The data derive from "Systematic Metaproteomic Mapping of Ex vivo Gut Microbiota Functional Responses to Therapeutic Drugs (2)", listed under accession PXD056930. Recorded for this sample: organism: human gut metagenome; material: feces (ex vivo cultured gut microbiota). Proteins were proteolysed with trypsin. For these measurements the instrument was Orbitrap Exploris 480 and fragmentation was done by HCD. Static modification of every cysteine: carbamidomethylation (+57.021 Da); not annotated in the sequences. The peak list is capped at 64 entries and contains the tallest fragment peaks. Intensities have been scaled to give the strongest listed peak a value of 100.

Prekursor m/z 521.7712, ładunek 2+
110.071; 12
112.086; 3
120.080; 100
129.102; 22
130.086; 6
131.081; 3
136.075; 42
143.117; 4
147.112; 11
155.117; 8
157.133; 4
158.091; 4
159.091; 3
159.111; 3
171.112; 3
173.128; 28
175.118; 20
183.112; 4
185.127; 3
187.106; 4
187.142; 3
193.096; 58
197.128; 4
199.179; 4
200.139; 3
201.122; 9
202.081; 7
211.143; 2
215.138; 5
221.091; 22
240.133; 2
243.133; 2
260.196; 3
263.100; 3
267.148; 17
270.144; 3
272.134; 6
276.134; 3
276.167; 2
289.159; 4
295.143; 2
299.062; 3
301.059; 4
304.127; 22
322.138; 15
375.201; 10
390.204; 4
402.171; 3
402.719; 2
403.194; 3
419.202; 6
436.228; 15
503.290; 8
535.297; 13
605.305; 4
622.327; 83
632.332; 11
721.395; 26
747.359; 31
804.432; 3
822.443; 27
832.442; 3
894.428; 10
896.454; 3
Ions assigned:
  175.118 y1
  289.159 y2
  436.228 y3
  535.297 y4
  622.327 y5
  721.395 y6
  822.443 y7
  221.091 b2
  322.138 b3
  158.091 y1-NH3
  272.134 y2-NH3
  419.202 y3-NH3
  605.305 y5-NH3
  804.432 y7-H2O
  402.719 y7-H2O^2
  304.127 b3-H2O
  403.194 b4-H2O
  193.096 a2
  159.111 int(VS-CO)
  173.128 int(TV-CO)
  183.112 int(TV-H2O)
  187.106 int(VS)
  201.122 int(TV)
  112.086 R-NH3 immonium
  120.080 F immonium
  136.075 Y immonium
Proposed peptide: GYTVSVFNR (secure, 99%)
PTMs: none
Formula: C47H71N13O14
Monoisotopic mass: 1041.5243 Da
Error: +3.4 ppm
Matched intensity: 69%
Neutral mass: 1041.528 Da
Order not fixed by the main ion series: G1-Y2